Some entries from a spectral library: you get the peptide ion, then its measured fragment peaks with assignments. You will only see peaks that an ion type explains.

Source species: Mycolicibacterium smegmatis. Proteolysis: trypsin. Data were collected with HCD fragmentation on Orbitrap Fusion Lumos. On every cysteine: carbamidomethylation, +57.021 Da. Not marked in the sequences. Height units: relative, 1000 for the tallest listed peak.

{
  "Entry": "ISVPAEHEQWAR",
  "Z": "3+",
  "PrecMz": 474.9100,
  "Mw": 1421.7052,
  "Mz": [141.101, 169.096, 173.128, 201.122, 246.156, 282.180, 298.139, 375.179, 413.700, 432.233, 469.214, 478.220, 513.739, 553.261, 560.292, 562.265, 611.801, 689.333, 826.393, 955.434, 1026.466, 1027.475],
  "abundance": [60, 93, 129, 105, 29, 38, 74, 55, 74, 41, 58, 52, 153, 66, 66, 1000, 84, 129, 128, 84, 48, 55],
  "label": ["internal PA-CO", "internal PA", "a2", "b2", "y2", "b3-H2O", "internal PAE", "y9+++", "y6++", "y3", "y7-H2O++", "y7++", "y8++", "y9-H2O++", "y4", "y9++", "y10++", "y5", "y6", "y7", "y8", "y8 isotope"]
}
Confidence: near certain, 99%